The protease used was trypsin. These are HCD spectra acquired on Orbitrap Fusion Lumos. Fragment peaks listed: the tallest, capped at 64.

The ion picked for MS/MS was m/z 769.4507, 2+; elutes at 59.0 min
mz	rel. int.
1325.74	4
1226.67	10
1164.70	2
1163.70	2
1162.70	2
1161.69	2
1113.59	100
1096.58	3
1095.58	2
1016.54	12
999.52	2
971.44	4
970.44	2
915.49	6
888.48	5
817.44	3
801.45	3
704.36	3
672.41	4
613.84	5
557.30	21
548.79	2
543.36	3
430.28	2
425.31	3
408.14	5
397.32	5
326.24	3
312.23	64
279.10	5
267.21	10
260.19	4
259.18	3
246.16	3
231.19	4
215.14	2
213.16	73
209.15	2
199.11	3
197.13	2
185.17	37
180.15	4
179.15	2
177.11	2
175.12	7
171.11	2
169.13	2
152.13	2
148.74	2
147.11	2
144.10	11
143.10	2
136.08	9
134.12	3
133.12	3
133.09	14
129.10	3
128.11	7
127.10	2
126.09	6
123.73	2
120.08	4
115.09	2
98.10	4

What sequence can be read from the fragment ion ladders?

Neutral precursor mass: 1536.887 Da, from m/z 769.4507 at charge 2+.

y ladder, starting at 19.018 for water plus a proton, read from the C-terminus:
y1 175.12: +156.10 = R
y2 246.16: +71.04 = A
y4 430.28: +184.12 = a gap that may be A + L/I (this step gives no order)
y5 543.36: +113.08 = L/I
y6 672.41: +129.05 = E
y7 801.45: +129.04 = E
y8 915.49: +114.04 = N
y9 1016.54: +101.05 = T
y10 1113.59: +97.05 = P
y12 1325.74: +212.15 = a gap that may be L/I + V (this step gives no order)
Mass difference, last y ion to MH+: 212.15 = a gap that may be L/I + V (this step gives no order)

Beginning at a proton (1.007), read the b ions from the N-terminus:
b2 213.16: +212.15 = a gap that may be L/I + V (this step gives no order)
b3 326.24: +113.08 = L/I
b4 425.31: +99.07 = V

Result: <212.15>LVPTNEEL<184.12>AR, incomplete where a mass is shown. L = Leu or Ile.

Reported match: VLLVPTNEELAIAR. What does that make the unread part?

212.15 Da is VL, whose residues add up to 212.152.
184.12 Da is AI, whose residues add up to 184.121.
Calculated mass 1536.888 Da; observed 1536.887 Da.

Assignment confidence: very high
Labelled peaks:
y1	175.12
y2	246.16
y4	430.28
y5	543.36
y6	672.41
y7	801.45
y8	915.49
y9	1016.54
y10	1113.59
y10^2	557.30
y12	1325.74
b2	213.16
b3	326.24
b4	425.31
y9-NH3	999.52
y10-H2O	1095.58
y10-NH3	1096.58
y10-NH3^2	548.79
a2	185.17
a4	397.32
int PT-CO	171.11
int VP	197.13
int PT	199.11